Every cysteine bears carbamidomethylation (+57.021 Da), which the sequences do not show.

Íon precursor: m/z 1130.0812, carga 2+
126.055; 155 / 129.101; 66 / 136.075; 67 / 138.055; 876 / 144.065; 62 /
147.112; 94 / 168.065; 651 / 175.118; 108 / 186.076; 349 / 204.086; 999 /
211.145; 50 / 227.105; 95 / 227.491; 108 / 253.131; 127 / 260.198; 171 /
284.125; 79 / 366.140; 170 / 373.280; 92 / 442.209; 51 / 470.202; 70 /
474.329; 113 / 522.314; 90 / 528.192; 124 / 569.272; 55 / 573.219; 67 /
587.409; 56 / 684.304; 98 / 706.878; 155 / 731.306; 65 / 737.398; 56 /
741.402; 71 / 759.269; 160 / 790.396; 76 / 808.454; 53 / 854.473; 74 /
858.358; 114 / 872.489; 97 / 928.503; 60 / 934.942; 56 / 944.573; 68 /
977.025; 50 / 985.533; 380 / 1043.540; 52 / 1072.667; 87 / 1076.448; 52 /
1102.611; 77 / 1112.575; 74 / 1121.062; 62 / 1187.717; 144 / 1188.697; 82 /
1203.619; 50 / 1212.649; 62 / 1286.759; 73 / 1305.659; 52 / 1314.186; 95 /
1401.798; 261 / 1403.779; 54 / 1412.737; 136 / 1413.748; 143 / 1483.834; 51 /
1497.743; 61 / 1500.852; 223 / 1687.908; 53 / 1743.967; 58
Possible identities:
#1 SSDPEGWVDVDKNSGVITILK (99%)
Modified residues: none
Elemental formula: C99H159N25O35
Theoretical neutral mass: 2258.1430 Da
Share of listed intensity explained: 31%
Cleavages seen: 14 of 20
Source protein: Desmocollin-2 (DSC2, P33545)
Location: 463-483
Organism: Bos taurus
Neutral mass: 2258.148 Da
Fragment assignments:
  129.101 y1-H2O
  147.112 y1
  260.198 y2
  284.125 int PEG
  373.280 y3
  470.202 int PEGW
  474.329 y4
  569.272 int PEGWV
  573.219 b6
  587.409 y5
  858.358 b8
  872.489 y16^2
  928.503 y17-NH3^2
  934.942 b18-H2O^2
  944.573 y9
  977.025 y18-NH3^2
  985.533 y18^2
  1072.667 y10
  1121.062 prec-H2O^2
  1187.717 y11
  1286.759 y12
  1401.798 y13
  1483.834 y14-NH3
  1500.852 y14
  1743.967 y16

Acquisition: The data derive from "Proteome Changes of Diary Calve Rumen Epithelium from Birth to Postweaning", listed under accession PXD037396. The sample material stems from Bos taurus. Sample details: strain: Holstein; material: rumen epithelium. Peptides were produced with trypsin as the protease. Acquisition: HCD on Q Exactive HF.